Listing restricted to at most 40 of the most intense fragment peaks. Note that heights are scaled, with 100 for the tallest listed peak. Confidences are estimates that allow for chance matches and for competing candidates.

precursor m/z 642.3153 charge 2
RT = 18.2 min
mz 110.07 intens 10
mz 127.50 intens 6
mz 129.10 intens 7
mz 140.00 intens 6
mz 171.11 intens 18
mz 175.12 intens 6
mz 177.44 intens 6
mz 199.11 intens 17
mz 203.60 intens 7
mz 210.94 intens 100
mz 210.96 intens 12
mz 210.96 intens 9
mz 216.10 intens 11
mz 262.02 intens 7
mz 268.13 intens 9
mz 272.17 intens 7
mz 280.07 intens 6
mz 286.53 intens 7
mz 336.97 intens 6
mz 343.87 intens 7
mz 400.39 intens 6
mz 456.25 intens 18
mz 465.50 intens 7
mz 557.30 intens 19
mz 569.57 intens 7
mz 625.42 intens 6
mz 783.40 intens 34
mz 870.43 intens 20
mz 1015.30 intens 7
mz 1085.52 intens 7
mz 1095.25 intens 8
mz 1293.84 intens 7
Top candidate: TPSQSPETPSPR (prob. 0.99)
Mods: none | Molecular formula: C53H86N16O21 | Monoisotopic mass: 1282.6153 Da | Share of listed intensity explained: 38% | Precursor neutral mass: 1282.616 Da | Order taken from the database: T1-P2, S3-Q4, P6-E7, P9-S10
Annotation: 171.11 = a2, 175.12 = y1, 199.11 = b2, 268.13 = b3-H2O, 272.17 = y2, 456.25 = y4, 557.30 = y5, 783.40 = y7, 870.43 = y8, 1085.52 = y10

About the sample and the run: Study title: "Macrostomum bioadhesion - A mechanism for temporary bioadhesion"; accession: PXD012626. The analysed material came from Macrostomum lignano. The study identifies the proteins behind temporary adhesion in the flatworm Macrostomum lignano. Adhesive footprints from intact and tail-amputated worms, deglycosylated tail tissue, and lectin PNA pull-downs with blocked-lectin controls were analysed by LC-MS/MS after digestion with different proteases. Sample details: strain: DV1. The proteins were cleaved with trypsin. Which instrument and fragmentation? Q Exactive and HCD.